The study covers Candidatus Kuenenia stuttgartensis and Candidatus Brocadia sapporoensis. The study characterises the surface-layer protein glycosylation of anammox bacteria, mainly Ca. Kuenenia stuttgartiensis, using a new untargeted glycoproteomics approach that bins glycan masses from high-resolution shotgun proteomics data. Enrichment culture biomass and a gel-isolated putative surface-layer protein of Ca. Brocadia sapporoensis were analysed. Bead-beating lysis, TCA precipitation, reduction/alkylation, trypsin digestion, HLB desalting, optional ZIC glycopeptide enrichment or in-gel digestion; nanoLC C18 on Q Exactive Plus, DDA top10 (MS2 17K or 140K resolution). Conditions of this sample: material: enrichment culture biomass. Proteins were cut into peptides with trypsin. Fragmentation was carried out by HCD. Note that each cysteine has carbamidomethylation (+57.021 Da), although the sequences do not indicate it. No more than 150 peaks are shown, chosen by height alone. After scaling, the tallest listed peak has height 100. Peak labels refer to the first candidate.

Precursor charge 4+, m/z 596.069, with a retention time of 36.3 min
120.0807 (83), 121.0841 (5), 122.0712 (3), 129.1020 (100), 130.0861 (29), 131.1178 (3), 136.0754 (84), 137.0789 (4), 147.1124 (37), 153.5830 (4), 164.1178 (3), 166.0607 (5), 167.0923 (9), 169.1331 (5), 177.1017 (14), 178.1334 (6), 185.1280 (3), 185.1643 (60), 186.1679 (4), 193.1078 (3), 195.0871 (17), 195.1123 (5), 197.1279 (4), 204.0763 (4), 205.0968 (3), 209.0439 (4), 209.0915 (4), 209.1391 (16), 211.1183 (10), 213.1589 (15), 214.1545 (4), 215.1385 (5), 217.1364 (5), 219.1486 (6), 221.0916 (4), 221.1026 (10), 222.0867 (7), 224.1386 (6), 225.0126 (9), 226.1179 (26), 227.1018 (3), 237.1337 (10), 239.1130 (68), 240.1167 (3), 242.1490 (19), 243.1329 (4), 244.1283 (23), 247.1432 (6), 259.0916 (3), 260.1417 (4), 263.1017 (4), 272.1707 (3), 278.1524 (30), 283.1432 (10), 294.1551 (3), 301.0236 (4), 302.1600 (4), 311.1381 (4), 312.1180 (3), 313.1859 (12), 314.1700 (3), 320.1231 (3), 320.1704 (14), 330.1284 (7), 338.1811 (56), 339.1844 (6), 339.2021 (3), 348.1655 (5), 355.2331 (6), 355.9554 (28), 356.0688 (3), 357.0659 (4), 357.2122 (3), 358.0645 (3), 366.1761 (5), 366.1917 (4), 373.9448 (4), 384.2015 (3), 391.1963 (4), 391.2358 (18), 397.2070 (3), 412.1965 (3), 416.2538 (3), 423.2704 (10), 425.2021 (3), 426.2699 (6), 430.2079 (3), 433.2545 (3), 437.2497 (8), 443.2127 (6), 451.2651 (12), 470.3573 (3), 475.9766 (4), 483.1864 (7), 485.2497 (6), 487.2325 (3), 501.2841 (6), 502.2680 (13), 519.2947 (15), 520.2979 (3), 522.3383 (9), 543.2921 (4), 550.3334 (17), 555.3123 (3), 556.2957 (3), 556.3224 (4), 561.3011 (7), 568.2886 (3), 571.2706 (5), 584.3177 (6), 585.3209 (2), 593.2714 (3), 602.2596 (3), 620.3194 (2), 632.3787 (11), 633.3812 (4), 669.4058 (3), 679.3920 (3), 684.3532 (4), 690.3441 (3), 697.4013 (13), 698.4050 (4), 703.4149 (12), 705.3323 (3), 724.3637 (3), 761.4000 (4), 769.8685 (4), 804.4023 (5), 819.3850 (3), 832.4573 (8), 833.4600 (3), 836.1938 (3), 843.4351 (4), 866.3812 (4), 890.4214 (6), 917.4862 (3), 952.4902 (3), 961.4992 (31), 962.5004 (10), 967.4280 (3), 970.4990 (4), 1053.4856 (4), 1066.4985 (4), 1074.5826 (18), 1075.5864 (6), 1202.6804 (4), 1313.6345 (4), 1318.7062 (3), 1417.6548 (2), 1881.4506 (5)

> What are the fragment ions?
147.1124 is y1 +K, 278.1524 is y2 +M, 391.2358 is y3 +L, 519.2947 is y4 +Q, 632.3787 is y5 +L, 703.4149 is y6 +A, 832.4573 is y7 +E, 961.4992 is y8 +E, 1074.5826 is y9 +I, 1202.6804 is y10 +K, 761.4000 is y13++ +GFD, 213.1589 is b2 +LV, 451.2651 is b4 +TH, 550.3334 is b5 +V, 697.4013 is b6 +F, 917.4862 is b8 +YG, 129.1020 is y1-H2O, 130.0861 is y1-NH3, 260.1417 is y2-H2O, 501.2841 is y4-H2O, 502.2680 is y4-NH3, 433.2545 is b4-H2O, 679.3920 is b6-H2O, 185.1643 is a2, 423.2704 is a4, 522.3383 is a5, 669.4058 is a6, 177.1017 is int(GF-CO), 185.1280 is int(AL), 205.0968 is int(GF), 209.1391 is int(HV-CO), 211.1183 is int(TH-CO), 214.1545 is int(LQ-CO), 215.1385 is int(IE-CO), 219.1486 is int(VF-CO), 221.0916 is int(YG), 221.1026 is int(TH-H2O), 237.1337 is int(HV), 239.1130 is int(TH), 242.1490 is int(LQ), 243.1329 is int(IE), 244.1283 is int(DK), 247.1432 is int(VF), 259.0916 is int(EE), 263.1017 is int(FD), 283.1432 is int(FY-CO), 311.1381 is int(FY), 312.1180 is int(EEA-H2O), 313.1859 is int(ALQ), 314.1700 is int(EAL), 320.1231 is int(GFD), 320.1704 is int(VTH-H2O), 330.1284 is int(EEA), 338.1811 is int(VTH), 355.2331 is int(LQL), 357.2122 is int(DKI), 384.2015 is int(HVF), 391.1963 is int(FDK), 426.2699 is int(ALQL), 437.2497 is int(VTHV), 443.2127 is int(IEEA), 483.1864 is int(YGFD), 485.2497 is int(THVF), 120.0807 is F immonium, 136.0754 is Y immonium, 121.0841 is F immonium M+1, 137.0789 is Y immonium M+1, 186.1679 is a2 M+1, 240.1167 is int(TH) M+1, 339.1844 is int(VTH) M+1, 520.2979 is y4 M+1, 633.3812 is y5 M+1, 698.4050 is b6 M+1, 833.4600 is y7 M+1, 962.5004 is y8 M+1, 1075.5864 is y9 M+1

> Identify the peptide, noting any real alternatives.
LVTHVFYGFDKIEEALQLMK
Estimated confidence: confident

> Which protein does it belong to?
NADP-dependent isopropanol dehydrogenase (adh, Q1Q2Z1, Kuenenia stuttgartiensis), residues 319 to 338.

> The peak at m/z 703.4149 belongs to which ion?
mz=703.4149; ion=y6; description=the last 6 residues (ALQLMK), charge 1+